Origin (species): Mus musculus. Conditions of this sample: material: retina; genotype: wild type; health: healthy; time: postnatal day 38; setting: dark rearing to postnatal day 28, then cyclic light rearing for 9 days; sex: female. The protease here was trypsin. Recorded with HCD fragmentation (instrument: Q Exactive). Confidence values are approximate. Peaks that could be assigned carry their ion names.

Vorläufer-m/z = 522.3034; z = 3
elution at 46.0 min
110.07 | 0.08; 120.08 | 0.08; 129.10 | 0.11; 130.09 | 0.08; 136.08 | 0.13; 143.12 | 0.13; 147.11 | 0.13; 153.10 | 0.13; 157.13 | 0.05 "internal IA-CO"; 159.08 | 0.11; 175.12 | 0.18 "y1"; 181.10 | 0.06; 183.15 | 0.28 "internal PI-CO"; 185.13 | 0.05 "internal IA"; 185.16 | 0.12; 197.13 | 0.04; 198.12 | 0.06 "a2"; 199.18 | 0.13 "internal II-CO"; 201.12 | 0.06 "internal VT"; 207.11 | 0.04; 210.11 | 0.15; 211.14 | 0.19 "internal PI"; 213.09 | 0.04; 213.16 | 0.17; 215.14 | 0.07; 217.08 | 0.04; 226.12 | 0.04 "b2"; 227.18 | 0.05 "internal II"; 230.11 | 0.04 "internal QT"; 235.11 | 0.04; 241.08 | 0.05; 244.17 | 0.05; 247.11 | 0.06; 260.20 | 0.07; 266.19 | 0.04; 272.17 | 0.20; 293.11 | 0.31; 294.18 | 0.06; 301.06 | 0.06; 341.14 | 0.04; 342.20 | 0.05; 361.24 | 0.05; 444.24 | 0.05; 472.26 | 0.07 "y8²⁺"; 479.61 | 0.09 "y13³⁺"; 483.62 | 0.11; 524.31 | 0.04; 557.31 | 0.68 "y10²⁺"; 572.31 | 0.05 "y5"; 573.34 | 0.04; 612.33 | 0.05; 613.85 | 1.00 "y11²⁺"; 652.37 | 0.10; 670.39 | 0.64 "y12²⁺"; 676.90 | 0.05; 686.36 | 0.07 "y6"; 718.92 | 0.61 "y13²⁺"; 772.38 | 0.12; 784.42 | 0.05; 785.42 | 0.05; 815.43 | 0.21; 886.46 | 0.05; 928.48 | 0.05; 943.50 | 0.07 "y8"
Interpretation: (cam)-APIIAVTRNPQTAR
Est. probability: 75%
Measured neutral mass: 1563.888 Da